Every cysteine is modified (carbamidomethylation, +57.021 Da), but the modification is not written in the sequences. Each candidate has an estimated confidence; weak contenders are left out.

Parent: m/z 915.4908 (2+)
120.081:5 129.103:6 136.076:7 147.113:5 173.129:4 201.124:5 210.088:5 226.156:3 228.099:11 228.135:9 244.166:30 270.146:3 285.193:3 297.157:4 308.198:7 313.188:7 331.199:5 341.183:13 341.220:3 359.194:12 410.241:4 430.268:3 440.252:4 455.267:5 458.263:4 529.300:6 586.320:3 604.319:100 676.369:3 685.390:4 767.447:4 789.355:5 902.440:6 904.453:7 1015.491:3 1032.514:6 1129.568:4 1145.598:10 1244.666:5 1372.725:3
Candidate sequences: {"ASSIVQVLQNNFGIDPK": "99%"}
Modifications: none; Molecular formula: C81H132N22O26; Monoisotopic mass: 1828.9683 Da; Cleavages seen: 10 of 16; Residues whose order the peaks leave open: A1-I4, G13-D15
Ion assignments: 120.081: immonium F | 129.103: y_1-H2O | 147.113: y_1 | 226.156: y_2-H2O | 228.099: b_3-H2O | 244.166: y_2 | 331.199: a_4 | 341.183: b_4-H2O | 341.220: int. IVQ | 359.194: b_4 | 430.268: a_5 | 440.252: b_5-H2O | 458.263: b_5 | 529.300: y_5 | 586.320: b_6 | 676.369: y_6 | 685.390: b_7 | 904.453: y_8 | 1015.491: y_9-NH3 | 1032.514: y_9 | 1145.598: y_10 | 1244.666: y_11 | 1372.725: y_12

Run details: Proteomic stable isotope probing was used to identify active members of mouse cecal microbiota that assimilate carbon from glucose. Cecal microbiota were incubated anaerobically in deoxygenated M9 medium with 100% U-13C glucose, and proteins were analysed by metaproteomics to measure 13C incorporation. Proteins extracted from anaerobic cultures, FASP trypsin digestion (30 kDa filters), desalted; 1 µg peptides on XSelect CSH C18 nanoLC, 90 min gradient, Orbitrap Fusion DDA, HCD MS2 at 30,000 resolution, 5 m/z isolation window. The peptides come from proteins digested with trypsin. Acquired on Orbitrap Fusion Lumos with HCD.